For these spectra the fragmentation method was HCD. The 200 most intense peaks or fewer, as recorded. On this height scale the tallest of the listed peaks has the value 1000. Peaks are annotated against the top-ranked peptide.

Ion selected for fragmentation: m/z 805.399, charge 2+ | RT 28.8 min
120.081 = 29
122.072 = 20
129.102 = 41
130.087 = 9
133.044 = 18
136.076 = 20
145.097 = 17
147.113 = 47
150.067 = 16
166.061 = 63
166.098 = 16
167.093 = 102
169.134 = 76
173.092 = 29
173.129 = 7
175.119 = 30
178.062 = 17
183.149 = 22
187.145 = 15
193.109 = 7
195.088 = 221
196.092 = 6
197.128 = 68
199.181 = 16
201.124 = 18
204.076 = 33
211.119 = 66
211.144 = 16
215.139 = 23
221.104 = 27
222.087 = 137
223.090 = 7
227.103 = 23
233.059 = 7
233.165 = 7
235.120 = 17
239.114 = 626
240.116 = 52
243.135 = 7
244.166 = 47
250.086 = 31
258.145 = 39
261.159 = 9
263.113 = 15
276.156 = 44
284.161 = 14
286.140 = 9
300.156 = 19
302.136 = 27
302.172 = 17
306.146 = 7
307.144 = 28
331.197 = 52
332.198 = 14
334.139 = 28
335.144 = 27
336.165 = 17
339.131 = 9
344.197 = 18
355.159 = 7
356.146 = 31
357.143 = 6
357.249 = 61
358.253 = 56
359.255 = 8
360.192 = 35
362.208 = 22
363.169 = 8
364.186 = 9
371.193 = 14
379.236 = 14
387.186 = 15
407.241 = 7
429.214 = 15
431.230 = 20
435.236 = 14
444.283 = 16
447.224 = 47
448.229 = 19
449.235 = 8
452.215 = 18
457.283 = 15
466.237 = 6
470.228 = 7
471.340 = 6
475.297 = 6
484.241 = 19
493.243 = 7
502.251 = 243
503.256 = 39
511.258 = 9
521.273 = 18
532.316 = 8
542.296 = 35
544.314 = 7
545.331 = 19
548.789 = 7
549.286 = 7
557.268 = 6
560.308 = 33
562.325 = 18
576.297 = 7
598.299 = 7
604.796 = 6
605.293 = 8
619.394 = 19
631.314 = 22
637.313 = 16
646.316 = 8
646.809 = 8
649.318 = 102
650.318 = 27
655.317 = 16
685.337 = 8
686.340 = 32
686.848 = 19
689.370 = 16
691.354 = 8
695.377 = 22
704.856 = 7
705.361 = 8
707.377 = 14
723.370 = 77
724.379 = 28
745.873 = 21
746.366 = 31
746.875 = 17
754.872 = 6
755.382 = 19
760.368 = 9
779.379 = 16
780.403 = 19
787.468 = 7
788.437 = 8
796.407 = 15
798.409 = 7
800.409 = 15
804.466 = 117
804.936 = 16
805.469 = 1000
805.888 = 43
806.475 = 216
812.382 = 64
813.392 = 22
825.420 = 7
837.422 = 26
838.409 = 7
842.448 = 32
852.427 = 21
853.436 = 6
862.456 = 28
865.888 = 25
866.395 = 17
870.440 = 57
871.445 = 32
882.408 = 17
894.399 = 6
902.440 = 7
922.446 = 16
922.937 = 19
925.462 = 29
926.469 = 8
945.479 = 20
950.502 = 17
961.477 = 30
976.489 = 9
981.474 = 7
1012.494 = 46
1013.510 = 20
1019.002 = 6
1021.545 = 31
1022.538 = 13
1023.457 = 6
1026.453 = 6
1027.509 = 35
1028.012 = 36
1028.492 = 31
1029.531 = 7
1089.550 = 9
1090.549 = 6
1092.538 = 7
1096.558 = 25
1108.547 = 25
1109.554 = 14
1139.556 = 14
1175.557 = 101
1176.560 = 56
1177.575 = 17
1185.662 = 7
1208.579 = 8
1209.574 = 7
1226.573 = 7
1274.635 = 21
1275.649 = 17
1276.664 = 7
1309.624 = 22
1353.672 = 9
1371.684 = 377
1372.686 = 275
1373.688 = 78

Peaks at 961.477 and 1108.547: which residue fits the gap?
It works out to 147.070, which fits phenylalanine (F) (residue mass 147.068).

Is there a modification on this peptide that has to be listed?
None.

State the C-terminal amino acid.
K, lysine.

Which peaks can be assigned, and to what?
147.11 = y1 | 276.16 = y2 | 502.25 = y4 | 649.32 = y5 | 812.38 = y6 | 925.46 = y7 | 1012.49 = y8 | 1175.56 = y9 | 1274.64 = y10 | 1371.68 = y11 | 686.34 = y11(2+) | 754.87 = y12(2+) | 239.11 = b2 | 336.17 = b3 | 435.24 = b4 | 598.30 = b5 | 685.34 = b6 | 798.41 = b7 | 961.48 = b8 | 1108.55 = b9 | 129.10 = y1-H2O | 130.09 = y1-NH3 | 258.15 = y2-H2O | 387.19 = y3-H2O | 484.24 = y4-H2O | 631.31 = y5-H2O | 1353.67 = y11-H2O | 745.87 = y12-H2O(2+) | 746.37 = y12-NH3(2+) | 221.10 = b2-H2O | 780.40 = b7-H2O | 211.12 = a2 | 407.24 = a4 | 169.13 = internal PV-CO | 173.13 = internal SL-CO | 197.13 = internal PV | 201.12 = internal SL | 227.10 = internal PE | 235.12 = internal HP | 356.15 = internal PEE | 360.19 = internal PVY | 364.19 = internal YSL | 447.22 = internal PVYS | 511.26 = internal SLYF | 521.27 = internal LYFP | 560.31 = internal PVYSL | 723.37 = internal PVYSLY | 120.08 = immonium F | 136.08 = immonium Y | 240.12 = b2 iso1 | 448.23 = internal PVYS iso1 | 449.24 = internal PVYS iso2 | 503.26 = y4 iso1 | 650.32 = y5 iso1 | 686.85 = y11(2+) iso1 | 724.38 = internal PVYSLY iso1 | 746.88 = y12-NH3(2+) iso1 | 813.39 = y6 iso1 | 926.47 = y7 iso1 | 1109.55 = b9 iso1 | 1176.56 = y9 iso1 | 1275.65 = y10 iso1 | 1372.69 = y11 iso1 | 1373.69 = y11 iso2

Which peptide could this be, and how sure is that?
THPVYSLYFPEEK, firm, 99%

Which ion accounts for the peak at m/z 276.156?
m/z 276.156, ion y2, the last 2 residues (EK), charge 1+.

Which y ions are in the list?
y1, y2, y4, y5, y6, y7, y8, y9, y10, y11 and y12.

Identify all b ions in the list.
b2, b3, b4, b5, b6, b7, b8 and b9.

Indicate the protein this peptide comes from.
Translocation protein SEC63 homolog (SEC63, Q9UGP8), residues 635 to 647.